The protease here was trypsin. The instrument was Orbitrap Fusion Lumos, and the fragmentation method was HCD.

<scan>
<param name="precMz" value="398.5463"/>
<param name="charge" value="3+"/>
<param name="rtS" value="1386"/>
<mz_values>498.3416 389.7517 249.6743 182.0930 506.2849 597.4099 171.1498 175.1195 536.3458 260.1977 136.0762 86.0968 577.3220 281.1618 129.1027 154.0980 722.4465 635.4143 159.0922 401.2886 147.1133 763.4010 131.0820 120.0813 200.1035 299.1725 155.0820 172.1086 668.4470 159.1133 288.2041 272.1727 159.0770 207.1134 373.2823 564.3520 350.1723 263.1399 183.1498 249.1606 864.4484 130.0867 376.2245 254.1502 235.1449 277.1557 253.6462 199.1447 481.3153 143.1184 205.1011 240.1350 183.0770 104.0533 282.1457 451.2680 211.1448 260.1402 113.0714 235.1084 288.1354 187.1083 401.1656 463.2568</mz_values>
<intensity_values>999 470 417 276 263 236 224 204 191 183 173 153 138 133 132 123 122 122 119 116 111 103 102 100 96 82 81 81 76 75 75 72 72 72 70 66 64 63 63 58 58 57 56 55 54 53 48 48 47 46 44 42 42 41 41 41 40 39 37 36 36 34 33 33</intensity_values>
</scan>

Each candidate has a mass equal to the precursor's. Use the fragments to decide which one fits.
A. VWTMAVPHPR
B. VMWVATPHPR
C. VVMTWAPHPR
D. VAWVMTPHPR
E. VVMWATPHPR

Answer: C

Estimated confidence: 99%
Marked peaks: y(1) at 175.1195, y(2) at 272.1727, y(4) at 506.2849, y(4)(2+) at 253.6462, y(5) at 577.3220, y(6) at 763.4010, y(7) at 864.4484, b(2) at 199.1447, a(2) at 171.1498, M immonium at 104.0533, W immonium at 159.0922